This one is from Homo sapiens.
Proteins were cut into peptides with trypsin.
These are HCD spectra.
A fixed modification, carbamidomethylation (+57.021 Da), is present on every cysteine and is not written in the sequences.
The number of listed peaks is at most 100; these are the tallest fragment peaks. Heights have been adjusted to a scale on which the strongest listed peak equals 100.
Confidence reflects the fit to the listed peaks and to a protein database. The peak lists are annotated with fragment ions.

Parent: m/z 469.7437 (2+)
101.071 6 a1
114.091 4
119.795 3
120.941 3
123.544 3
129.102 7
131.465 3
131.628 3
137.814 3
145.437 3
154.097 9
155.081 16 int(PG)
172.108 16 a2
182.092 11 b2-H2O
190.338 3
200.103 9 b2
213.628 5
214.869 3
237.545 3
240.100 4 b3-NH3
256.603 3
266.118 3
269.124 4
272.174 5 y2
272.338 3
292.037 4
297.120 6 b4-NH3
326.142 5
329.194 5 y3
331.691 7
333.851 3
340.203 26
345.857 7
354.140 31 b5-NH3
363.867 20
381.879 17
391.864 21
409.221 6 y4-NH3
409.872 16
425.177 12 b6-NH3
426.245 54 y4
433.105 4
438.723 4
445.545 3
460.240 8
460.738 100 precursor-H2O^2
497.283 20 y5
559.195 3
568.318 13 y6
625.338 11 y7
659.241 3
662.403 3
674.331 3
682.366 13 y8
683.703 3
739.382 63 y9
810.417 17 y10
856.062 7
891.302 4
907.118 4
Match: QAGGGAAPGPR
How sure: 0.99
Other contenders: none
Modified residues: none
Formula: C38H63N15O13
Calculated monoisotopic mass: 937.4730 Da
Bond coverage: 9 of 10
Protein's organism: Homo sapiens
Precursor neutral mass: 937.473 Da
Residues whose order the peaks leave open: P10-R11